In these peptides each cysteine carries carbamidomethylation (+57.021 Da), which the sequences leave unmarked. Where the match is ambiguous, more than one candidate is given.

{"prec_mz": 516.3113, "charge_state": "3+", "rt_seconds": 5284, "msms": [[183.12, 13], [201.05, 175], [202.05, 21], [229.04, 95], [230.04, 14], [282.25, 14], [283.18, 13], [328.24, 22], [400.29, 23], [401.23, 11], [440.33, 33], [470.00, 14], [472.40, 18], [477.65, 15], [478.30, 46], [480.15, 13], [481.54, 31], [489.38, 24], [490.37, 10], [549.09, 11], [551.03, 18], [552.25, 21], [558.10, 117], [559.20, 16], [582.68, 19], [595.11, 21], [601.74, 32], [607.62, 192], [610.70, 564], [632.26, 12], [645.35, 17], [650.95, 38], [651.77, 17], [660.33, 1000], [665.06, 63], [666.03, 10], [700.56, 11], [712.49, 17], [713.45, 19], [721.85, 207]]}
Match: DLVGGKLKKFLELS, probability 0.90
Modifications: none; Elemental formula: C72H123N17O20; Monoisotopic mass: 1545.9130 Da; Matched intensity: 76%; Cleavages seen: 6 of 13; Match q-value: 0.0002; From protein: Serine O-succinyltransferase (cys2, Q10341); Residues the ladder does not order: G4-K6, L7-E12
Fragment assignments: 660.33 is y(12)^2+, 610.70 is y(11)^2+, 721.85 is b(13)^2+, 201.05 is a(2) or y(2)-H2O, 229.04 is b(2), 665.06 is b(12)^2+, 478.30 is y(13)^3+, 650.95 is y(12)-H2O^2+, 440.33 is y(12)^3+, 489.38 is y(8)^2+, 328.24 is b(3), 552.25 is b(6)-H2O

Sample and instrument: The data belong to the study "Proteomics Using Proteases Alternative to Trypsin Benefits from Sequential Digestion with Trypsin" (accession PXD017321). Sample from Schizosaccharomyces pombe OY26. Sample conditions: strain: oy26; material: whole cell lysate; extract: in-gel digest with AspN. The protease here was Asp-N. Instrument: LTQ Orbitrap Elite (fragmentation by CID). The fragment scans are low resolution (about ±0.5 m/z).